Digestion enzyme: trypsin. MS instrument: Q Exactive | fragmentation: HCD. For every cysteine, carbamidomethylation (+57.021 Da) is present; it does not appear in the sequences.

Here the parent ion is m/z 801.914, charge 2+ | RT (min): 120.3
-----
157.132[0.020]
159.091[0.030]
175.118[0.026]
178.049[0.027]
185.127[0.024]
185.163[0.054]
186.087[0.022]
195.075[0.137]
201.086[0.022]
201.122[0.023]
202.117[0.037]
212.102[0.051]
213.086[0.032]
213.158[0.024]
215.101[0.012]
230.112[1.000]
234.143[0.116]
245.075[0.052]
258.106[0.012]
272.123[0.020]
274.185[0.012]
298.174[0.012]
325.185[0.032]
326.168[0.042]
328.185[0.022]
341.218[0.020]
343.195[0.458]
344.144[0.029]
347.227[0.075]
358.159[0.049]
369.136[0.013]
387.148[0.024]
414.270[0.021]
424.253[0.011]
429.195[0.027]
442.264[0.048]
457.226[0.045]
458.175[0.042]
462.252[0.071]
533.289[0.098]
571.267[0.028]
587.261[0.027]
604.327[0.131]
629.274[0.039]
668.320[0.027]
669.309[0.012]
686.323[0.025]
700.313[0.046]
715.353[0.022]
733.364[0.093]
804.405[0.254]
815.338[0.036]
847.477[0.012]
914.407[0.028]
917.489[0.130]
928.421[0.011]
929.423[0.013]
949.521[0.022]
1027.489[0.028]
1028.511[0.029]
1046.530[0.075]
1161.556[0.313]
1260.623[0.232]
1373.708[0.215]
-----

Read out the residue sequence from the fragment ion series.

The precursor at m/z 801.914, charge 2+, has a neutral mass of 1601.813 Da.

Here is the y series, read from the C-terminus and starting from water plus a proton (19.018):
y2 234.143: +215.125 = possibly K + S (order not shown)
y3 347.227: +113.084 = L/I
y4 462.252: +115.025 = D
y5 533.289: +71.037 = A
y6 604.327: +71.038 = A
y7 733.364: +129.037 = E
y8 804.405: +71.041 = A
y9 917.489: +113.084 = L/I
y10 1046.530: +129.041 = E
y11 1161.556: +115.026 = D
y12 1260.623: +99.067 = V
y13 1373.708: +113.085 = L/I
From the final y ion to the whole peptide (MH+): 229.11 = possibly Q + T (order not shown)

b series | from N-terminus | start H+ (1.007):
b2 230.112: +229.105 = possibly Q + T (order not shown)
b3 343.195: +113.083 = L/I
b4 442.264: +99.069 = V

These singly charged ions give only part of the sequence: (229.105 Da)LVDELAEAADL(215.125 Da). Mass does not tell L from I, so L stands for either.

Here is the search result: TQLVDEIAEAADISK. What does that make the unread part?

229.105 = TQ (calculated 229.106)
215.125 = SK (calculated 215.127)
Calculated mass 1601.815 Da; observed 1601.813 Da.

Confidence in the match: 0.99
Ions assigned:
- 157.132: internal IA-CO
- 185.127: internal IA
- 185.163: internal LV-CO
- 201.086: internal AE
- 201.122: internal IS
- 202.117: a2
- 212.102: b2-H2O
- 213.086: b2-NH3
- 213.158: internal LV
- 215.101: internal VD
- 230.112: b2
- 234.143: y2
- 245.075: internal DE
- 258.106: internal AAD
- 272.123: internal AEA
- 325.185: b3-H2O
- 326.168: b3-NH3
- 328.185: internal LVD
- 341.218: internal QLV
- 343.195: b3
- 344.144: internal VDE
- 347.227: y3
- 358.159: internal DEI
- 387.148: internal EAAD
- 414.270: a4
- 424.253: b4-H2O
- 429.195: internal DEIA
- 442.264: b4
- 457.226: internal LVDE
- 462.252: y4
- 533.289: y5
- 604.327: y6
- 668.320: b6-H2O
- 669.309: b6-NH3
- 715.353: y7-H2O
- 733.364: y7
- 804.405: y8
- 917.489: y9
- 1028.511: y10-H2O
- 1046.530: y10
- 1161.556: y11
- 1260.623: y12
- 1373.708: y13